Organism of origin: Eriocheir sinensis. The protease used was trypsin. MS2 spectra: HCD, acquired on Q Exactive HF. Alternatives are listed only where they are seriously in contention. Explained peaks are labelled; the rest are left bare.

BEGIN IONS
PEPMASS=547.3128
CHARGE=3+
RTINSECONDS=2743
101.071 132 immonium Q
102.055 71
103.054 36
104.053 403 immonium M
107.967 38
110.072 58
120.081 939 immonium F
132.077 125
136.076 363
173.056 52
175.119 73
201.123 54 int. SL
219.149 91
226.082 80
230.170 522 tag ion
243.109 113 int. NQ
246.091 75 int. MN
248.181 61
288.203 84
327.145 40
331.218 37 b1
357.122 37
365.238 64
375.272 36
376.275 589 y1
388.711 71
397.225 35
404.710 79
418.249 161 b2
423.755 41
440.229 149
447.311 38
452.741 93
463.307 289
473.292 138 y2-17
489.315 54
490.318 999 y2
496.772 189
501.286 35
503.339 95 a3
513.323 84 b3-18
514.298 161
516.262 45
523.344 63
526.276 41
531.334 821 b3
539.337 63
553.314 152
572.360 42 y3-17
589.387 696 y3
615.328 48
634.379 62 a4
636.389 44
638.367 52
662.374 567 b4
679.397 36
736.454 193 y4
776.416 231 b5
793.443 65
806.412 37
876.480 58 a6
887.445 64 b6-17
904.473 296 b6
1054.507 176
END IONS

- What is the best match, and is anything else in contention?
  1. [+229.1629]-TSLMNQFVNK[+229.1629] - firm, 99%

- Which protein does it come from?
  Rab7 (A0A4Y6HT99), residues 22 to 31.

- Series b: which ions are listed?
  b1, b2, b3, b4, b5 and b6.

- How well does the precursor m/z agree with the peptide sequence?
  The theoretical value, m/z 547.3129, yields a relative error of -0.2 ppm.